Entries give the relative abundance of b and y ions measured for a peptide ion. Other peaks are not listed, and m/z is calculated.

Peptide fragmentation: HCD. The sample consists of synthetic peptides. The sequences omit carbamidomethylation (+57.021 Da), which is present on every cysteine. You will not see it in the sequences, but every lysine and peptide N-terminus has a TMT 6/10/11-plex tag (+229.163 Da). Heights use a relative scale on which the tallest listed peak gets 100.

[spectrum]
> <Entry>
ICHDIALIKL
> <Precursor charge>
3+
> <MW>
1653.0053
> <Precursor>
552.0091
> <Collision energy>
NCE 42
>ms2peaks
378.189 / 100 = b4^2+
489.360 / 24 = y2
503.285 / 22 = b2
602.444 / 15 = y3
320.676 / 14 = b3^2+
755.371 / 11 = b4
434.731 / 10 = b5^2+
470.250 / 9 = b6^2+
715.528 / 9 = y4
786.565 / 9 = y5
343.254 / 7 = b1
640.344 / 3 = b3
939.492 / 2 = b6
868.455 / 1 = b5
899.649 / 1 = y6

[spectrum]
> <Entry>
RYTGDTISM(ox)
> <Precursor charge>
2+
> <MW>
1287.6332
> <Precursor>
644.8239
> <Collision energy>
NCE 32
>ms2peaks
411.719 / 100 = b5^2+
253.085 / 56 = y2
562.301 / 44 = b8^2+
518.785 / 37 = b7^2+
462.243 / 36 = b6^2+
166.053 / 34 = y1
822.431 / 32 = b5
923.478 / 32 = b6
1036.562 / 27 = b7
1123.594 / 9 = b8
386.271 / 5 = b1
467.217 / 2 = y4
650.382 / 2 = b3
366.169 / 1 = y3
707.404 / 1 = b4

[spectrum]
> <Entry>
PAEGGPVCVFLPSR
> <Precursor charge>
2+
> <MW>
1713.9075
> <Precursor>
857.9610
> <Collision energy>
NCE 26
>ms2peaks
527.303 / 100 = b3
1188.619 / 84 = y11
359.204 / 66 = y3
1356.718 / 59 = b11
1243.634 / 39 = b10
837.467 / 33 = b7
398.260 / 30 = b2
1096.566 / 29 = b9
175.119 / 28 = y1
472.288 / 23 = y4
1074.576 / 23 = y9
1131.598 / 23 = y10
1317.662 / 22 = y12
584.324 / 21 = b4
641.346 / 21 = b5
619.356 / 17 = y5
878.455 / 15 = y7
997.497 / 11 = b8
718.425 / 8 = y6